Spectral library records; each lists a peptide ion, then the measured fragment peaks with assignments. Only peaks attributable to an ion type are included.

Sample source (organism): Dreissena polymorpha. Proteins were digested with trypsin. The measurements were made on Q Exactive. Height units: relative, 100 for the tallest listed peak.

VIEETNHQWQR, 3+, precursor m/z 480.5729
(110.072,31) = Imm-H
(112.087,4) = Imm-R-NH3
(158.092,34) = y1-NH3
(175.119,39) = y1
(185.165,100) = a2
(213.160,17) = b2
(215.139,14) = int. IE-CO
(231.098,14) = int. ET
(243.134,4) = int. IE
(252.109,5) = int. NH
(259.092,6) = int. EE
(286.150,5) = y2-NH3
(303.177,18) = y2
(377.690,18) = y5++
(434.713,6) = y6++
(476.720,7) = y7-NH3++
(485.234,6) = y7++
(489.260,38) = y3
(540.754,4) = y8-H2O++
(549.753,6) = y8++
(600.289,5) = y4-NH3
(605.271,19) = y9-H2O++
(614.277,22) = y9++
(617.313,49) = y4
(754.379,28) = y5
(868.414,19) = y6
(969.465,19) = y7
Reliability: 0.99

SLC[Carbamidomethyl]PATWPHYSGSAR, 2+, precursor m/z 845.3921
(133.043,47) = Imm-C(cam)
(136.075,11) = Imm-Y
(141.102,2) = int. PA-CO
(159.091,3) = Imm-W
(169.097,7) = int. PA
(173.128,19) = a2
(175.118,17) = y1
(201.123,11) = b2
(235.119,4) = int. PH
(252.134,7) = int. PAT-H2O
(258.089,2) = int. C[Carbamidomethyl]P
(270.146,13) = int. PAT
(329.126,10) = int. C[Carbamidomethyl]PA
(361.153,11) = b3
(389.186,4) = y7++
(430.173,3) = int. C[Carbamidomethyl]PAT
(437.710,6) = y8++
(477.239,8) = y5
(640.306,9) = y6
(665.321,8) = y12++
(736.336,3) = y13-H2O++
(745.339,7) = y13++
(777.358,7) = y7
(874.416,100) = y8
(1060.496,25) = y9
(1161.544,18) = y10
(1232.564,7) = y11
(1312.625,4) = y12-NH3
(1329.631,65) = y12
(1489.673,3) = y13
Reliability: 0.99

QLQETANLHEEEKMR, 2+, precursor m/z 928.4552
(175.119,35) = y1
(214.155,43) = a2
(224.139,10) = b2-H2O
(242.150,20) = b2
(258.108,7) = int. QE
(306.160,9) = y2
(352.199,24) = b3-H2O
(353.182,32) = b3-NH3
(370.209,8) = b3
(434.254,19) = y3
(563.301,12) = y4
(679.334,20) = y11++
(692.339,23) = y5
(798.875,10) = y13-H2O++
(799.370,19) = y13-NH3++
(821.381,27) = y6
(881.438,9) = b8-NH3
(919.452,50) = precursor-H2O++
(919.940,100) = precursor-NH3++
(958.441,62) = y7
(1071.530,32) = y8
(1185.570,45) = y9
(1256.608,52) = y10
(1357.644,42) = y11
(1469.685,9) = y12-NH3
(1486.696,41) = y12
(1614.756,10) = y13
(1615.771,19) = y13 isotope
Reliability: 0.99

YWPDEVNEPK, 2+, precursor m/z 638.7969
(102.055,10) = Imm-E
(129.102,59) = y1-H2O
(130.087,8) = y1-NH3
(136.076,99) = Imm-Y
(147.113,18) = y1
(159.091,29) = Imm-W
(185.092,10) = int. PD-CO
(213.087,14) = int. PD
(226.154,9) = y2-H2O
(244.090,7) = int. NE
(244.164,39) = y2
(322.155,86) = a2
(342.129,21) = int. PDE
(350.149,22) = b2
(355.199,12) = y3-H2O
(441.198,12) = int. PDEV
(464.223,23) = y8++
(487.253,18) = y4
(555.240,6) = int. PDEVN
(586.323,6) = y5
(684.279,29) = int. PDEVNE
(715.359,19) = y6
(830.389,21) = y7
(927.441,100) = y8
Reliability: 0.99